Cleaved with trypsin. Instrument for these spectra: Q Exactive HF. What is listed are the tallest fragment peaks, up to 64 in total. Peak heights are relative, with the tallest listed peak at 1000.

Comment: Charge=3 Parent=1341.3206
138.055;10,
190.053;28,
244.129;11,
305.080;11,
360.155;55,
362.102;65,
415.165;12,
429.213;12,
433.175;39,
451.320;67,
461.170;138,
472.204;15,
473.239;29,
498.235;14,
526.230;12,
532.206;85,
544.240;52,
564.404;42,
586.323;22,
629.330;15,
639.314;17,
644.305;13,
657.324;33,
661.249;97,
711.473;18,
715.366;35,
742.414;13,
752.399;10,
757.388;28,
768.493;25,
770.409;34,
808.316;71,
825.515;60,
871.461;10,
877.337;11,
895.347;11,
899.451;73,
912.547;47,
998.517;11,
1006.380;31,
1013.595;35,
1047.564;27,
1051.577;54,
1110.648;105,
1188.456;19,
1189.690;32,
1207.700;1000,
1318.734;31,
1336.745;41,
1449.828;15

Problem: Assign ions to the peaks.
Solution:
451.320  y1
564.404  y2
711.473  y3
768.493  y4
825.515  y5
912.547  y6
1013.595  y7
1110.648  y8
1207.700  y9
1336.745  y10
1449.828  y11
190.053  b1
305.080  b2
362.102  b3
461.170  b4
532.206  b5
661.249  b6
808.316  b7
895.347  b8
1189.690  y9-H2O
1318.734  y10-H2O
877.337  b8-H2O
1006.380  b9-H2O
433.175  a4
360.155  int PFD
429.213  int PSPF
473.239  int PFDL
544.240  int PSPFD
586.323  int PFDLL
657.324  int PSPFDL
715.366  int PFDLLE

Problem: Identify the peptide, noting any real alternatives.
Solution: (ac)-M(ox)DGVAEFSEYVSETVDVPSPFDLLEPPTSGGFLK(tmtpro) (very strong, 99%)

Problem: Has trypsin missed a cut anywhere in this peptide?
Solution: Missed sites: 0.

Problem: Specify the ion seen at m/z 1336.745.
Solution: m/z 1336.745, ion y10, the last 10 residues (EPPTSGGFLK), charge 1+.

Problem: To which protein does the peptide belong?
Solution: Microtubule-associated protein 1A (Map1a, P34926), residues 1 to 34 (not unique: other genes encoding it, 1).